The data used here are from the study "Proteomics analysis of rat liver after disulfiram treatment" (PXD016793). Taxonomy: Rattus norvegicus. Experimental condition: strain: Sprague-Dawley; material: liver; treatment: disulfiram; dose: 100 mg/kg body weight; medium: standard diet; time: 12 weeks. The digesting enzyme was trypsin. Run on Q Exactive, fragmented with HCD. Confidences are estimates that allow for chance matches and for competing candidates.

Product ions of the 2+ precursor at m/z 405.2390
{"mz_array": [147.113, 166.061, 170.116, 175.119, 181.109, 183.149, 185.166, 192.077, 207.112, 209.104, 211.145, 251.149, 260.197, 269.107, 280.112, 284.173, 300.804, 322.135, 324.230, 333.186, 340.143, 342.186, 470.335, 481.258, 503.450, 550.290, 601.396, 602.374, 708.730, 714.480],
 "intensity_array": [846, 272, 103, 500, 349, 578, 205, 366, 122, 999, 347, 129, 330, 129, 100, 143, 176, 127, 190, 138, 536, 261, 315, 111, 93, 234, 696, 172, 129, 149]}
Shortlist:
1. AHMPLLK (confidence 85%)
2. none of these (confidence 15%)
Mods: none | Elemental formula: C37H64N10O8S | Calculated mass: 808.4629 Da | Error: +0.6 ppm | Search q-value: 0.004 | Precursor neutral mass: 808.463 Da
Peak annotations:
b2 209.104
y1 147.113
internal PL-28 183.149
b3 340.143
a2 181.109
internal PL 211.145
y2 260.197
y4 470.335
internal MPL 342.186
b5 550.290
internal PLL 324.230
internal HM 269.107
b3-18 322.135